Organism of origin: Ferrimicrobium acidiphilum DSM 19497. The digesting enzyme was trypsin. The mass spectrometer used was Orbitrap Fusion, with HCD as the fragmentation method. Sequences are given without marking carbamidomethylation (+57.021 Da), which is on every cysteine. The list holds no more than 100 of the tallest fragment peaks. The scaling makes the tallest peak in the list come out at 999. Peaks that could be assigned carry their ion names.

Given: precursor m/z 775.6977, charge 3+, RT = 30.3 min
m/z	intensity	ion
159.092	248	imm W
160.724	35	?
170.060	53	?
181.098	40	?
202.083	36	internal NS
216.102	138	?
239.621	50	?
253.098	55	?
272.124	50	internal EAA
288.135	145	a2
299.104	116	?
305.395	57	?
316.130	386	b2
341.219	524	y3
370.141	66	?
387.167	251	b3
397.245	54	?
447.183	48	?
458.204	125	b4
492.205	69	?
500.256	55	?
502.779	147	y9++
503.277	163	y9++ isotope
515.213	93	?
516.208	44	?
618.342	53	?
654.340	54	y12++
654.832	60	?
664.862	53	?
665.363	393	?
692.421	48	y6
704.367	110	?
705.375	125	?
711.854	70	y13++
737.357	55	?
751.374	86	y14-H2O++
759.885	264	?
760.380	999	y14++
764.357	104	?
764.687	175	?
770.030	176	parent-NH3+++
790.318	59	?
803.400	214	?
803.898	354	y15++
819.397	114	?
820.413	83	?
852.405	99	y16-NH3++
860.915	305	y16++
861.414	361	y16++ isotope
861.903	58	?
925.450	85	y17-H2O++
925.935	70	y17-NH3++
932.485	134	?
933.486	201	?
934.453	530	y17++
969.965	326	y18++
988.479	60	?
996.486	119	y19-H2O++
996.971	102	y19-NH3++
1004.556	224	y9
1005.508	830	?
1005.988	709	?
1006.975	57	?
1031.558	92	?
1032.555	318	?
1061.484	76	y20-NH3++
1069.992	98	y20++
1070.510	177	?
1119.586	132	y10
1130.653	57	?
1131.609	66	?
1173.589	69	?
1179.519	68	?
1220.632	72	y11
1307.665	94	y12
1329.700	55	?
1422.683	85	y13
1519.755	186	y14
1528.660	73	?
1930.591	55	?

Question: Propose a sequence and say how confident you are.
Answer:
1. WEAAFNSPN[+0.9840]STN[+0.9840]PSQLTHPPK (90%)
2. WEAAFN[+0.9840]SPNSTN[+0.9840]PSQLTHPPK (5%)
The fragments leave the site open.